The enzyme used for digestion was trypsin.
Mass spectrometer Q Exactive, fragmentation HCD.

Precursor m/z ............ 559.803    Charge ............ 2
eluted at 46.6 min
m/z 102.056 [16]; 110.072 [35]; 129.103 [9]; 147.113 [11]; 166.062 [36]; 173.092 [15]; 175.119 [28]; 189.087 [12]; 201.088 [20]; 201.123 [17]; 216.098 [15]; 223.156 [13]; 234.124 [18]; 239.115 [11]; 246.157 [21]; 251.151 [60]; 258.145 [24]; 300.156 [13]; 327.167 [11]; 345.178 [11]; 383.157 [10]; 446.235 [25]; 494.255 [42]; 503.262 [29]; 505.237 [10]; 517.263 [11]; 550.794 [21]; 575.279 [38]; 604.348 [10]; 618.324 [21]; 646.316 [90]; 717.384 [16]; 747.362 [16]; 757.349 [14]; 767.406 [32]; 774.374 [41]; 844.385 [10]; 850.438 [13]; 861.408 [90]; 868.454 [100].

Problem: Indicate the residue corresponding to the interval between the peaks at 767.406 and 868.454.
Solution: Gap of 101.048 observed, consistent with residue mass 101.048 for threonine (T).

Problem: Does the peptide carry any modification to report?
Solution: No, none to report.

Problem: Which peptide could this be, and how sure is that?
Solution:
1. IHTYLQSTR [99%]

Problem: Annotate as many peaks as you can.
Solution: 110.072 is immonium H; 175.119 is y1; 223.156 is a2; 251.151 is b2; 494.255 is y8-H2O^2; 503.262 is y8^2; 550.794 is precursor-H2O^2; 604.348 is y5; 767.406 is y6; 850.438 is y7-H2O; 868.454 is y7

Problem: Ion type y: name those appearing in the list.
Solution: y1, y5, y6, y7 and y8.

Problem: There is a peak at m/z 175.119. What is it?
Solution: m/z 175.119 corresponds to y1, i.e. the last residue (R), charge 1+.